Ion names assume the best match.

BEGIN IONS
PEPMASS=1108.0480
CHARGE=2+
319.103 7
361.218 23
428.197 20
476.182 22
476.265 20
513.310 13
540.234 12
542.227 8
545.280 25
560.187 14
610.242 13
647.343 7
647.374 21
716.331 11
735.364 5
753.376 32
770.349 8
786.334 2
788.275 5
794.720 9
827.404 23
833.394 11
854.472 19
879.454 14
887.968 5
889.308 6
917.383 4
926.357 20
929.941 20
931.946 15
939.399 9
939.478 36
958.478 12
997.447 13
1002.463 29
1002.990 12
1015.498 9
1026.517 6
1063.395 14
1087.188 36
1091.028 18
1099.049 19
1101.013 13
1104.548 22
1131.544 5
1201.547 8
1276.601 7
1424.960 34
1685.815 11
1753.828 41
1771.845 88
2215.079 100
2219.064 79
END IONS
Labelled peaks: {"361.22": "y3", "647.34": "y6", "1104.55": "y11", "1276.60": "y13", "1771.85": "y18", "929.94": "y19^2+", "753.38": "b8", "939.48": "b10", "1753.83": "y18-18", "735.36": "b8-18", "1099.05": "prec-18^2+", "2215.08": "prec"}
Plausible peptides:
  VISGSPPDSVGDTGAEVTANVSR - fairly high
Modifications: none; Chemical formula: C91H151N27O37; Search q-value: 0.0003; Source protein: Synemin (Synm, Q70IV5); Position in protein: 1367-1389

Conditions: The sample was obtained from Mus musculus. Sample conditions: material: sperm from caudal epididymis; time: 8 weeks old; multiplexed genotypes: Tmem232 knockout and wild type. The protease here was trypsin. Tandem mass spectra were obtained on timsTOF Pro. Charge deconvolution was applied to those fragments whose charge was readable.